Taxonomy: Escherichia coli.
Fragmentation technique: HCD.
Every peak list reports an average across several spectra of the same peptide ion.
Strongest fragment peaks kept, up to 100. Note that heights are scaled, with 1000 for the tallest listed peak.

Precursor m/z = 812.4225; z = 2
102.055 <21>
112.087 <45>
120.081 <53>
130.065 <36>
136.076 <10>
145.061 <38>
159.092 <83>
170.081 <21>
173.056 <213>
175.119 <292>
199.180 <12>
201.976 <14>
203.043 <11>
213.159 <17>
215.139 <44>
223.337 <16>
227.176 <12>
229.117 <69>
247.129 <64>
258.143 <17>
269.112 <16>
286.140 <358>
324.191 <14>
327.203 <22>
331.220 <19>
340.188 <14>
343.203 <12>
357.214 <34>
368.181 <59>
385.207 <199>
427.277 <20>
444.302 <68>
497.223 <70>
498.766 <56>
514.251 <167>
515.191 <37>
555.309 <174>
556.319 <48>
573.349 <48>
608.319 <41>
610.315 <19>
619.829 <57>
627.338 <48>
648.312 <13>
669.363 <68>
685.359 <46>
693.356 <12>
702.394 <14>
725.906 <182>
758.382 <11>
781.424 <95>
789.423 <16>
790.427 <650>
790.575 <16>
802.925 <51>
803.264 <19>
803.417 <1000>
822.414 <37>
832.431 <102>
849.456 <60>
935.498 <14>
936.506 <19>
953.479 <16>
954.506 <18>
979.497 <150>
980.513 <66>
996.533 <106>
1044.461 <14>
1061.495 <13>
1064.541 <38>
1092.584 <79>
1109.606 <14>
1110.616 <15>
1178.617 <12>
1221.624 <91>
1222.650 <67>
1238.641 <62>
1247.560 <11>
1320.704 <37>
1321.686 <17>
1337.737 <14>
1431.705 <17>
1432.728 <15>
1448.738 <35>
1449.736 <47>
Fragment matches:
175.119,y1
331.220,y2
444.302,y3
573.349,y4
702.394,y5
849.456,y6
996.533,y7
498.766,y7^2+
1109.606,y8
555.309,y8^2+
1238.641,y9
619.829,y9^2+
1337.737,y10
669.363,y10^2+
725.906,y11^2+
1449.736,b11
427.277,y3-NH3
556.319,y4-NH3
685.359,y5-NH3
832.431,y6-NH3
979.497,y7-NH3
1092.584,y8-NH3
1221.624,y9-NH3
1320.704,y10-NH3
269.112,b2-H2O
368.181,b3-H2O
497.223,b4-H2O
610.315,b5-H2O
1431.705,b11-H2O
1432.728,b11-NH3
803.417,precursor-H2O^2+
213.159,internal LV
229.117,internal VE
102.055,immonium E
112.087,immonium R-NH3
120.081,immonium F
980.513,y7-NH3 isotope
1110.616,y8 isotope
1321.686,y10-NH3 isotope
Top hit: E(co2)LVELFFEEIRR
ID confidence: 99%
Also possible: none
Monoisotopic mass: 1622.8304 Da
Explained intensity: 55%
Cleavages seen: 11 of 11
Protein: Integration host factor subunit alpha (ihfA, P0A6X7)
Organism: Escherichia coli